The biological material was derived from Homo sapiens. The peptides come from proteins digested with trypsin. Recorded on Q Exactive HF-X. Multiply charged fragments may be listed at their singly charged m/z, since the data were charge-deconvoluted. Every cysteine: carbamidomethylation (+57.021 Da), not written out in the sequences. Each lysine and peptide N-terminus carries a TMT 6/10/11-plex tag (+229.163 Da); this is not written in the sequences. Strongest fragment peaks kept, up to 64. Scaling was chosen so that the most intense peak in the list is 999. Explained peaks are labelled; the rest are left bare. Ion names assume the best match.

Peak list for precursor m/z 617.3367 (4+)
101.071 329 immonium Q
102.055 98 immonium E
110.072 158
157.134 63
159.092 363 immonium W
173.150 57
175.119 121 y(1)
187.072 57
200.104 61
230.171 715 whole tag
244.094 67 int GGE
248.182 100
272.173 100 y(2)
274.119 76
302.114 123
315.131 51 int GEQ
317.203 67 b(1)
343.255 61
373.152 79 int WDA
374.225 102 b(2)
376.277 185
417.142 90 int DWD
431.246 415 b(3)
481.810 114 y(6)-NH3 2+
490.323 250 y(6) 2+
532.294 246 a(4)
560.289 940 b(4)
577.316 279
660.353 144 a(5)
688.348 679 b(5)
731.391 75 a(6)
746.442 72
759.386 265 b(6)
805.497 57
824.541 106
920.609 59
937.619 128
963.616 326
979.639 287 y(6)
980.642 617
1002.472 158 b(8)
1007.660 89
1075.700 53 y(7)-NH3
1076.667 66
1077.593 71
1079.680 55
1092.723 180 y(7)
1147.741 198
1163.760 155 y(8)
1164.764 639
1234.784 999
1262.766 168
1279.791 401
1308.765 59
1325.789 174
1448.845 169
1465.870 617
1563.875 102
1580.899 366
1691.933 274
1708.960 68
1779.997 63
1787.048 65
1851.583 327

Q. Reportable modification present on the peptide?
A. No, none to report.

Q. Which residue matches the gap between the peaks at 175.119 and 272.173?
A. For a gap of 97.054, the match is proline (P), with residue mass 97.053.

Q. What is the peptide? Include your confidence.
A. SGGEQAQDWDALPPKRPR
Assignment confidence: almost certain

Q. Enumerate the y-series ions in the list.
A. y1, y2, y6, y7 and y8.